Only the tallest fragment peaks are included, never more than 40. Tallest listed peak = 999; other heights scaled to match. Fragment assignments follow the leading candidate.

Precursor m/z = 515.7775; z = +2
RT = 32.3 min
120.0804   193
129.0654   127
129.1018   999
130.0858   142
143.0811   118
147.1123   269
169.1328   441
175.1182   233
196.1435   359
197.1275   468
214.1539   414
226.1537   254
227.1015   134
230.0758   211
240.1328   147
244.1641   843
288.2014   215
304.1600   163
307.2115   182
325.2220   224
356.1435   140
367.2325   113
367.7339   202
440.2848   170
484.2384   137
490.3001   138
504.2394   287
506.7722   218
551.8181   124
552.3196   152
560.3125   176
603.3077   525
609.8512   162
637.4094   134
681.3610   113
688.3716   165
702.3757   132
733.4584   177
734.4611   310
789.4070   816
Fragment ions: y1 = 175.1182 | a2 = 214.1539 | y2 = 304.1600 | y4 = 504.2394 | prec-H2O 2+ = 506.7722 | y5 = 603.3077 | y6 = 702.3757 | y7 = 789.4070
Plausible peptides: {"QISVVAEER": "99%"}
Calculated monoisotopic mass: 1029.5455 Da
Intensity explained: 26%
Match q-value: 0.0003
Protein match: Glycogen debranching enzyme (Agl, F8VPN4)
Protein's organism: Mus musculus
Neutral mass: 1029.540 Da
Termini: one end was not made by the enzyme
Order taken from the database: Q1-I2, A6-E7

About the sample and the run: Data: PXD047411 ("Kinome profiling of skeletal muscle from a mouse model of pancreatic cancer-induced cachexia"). The sample comes from Mus musculus. Sample conditions: strain: C57BL/6J; material: quadriceps muscle; extract: multiplexed kinase inhibitor bead enrichment. Enzyme used for proteolysis: trypsin. Run on Q Exactive HF, fragmented with HCD.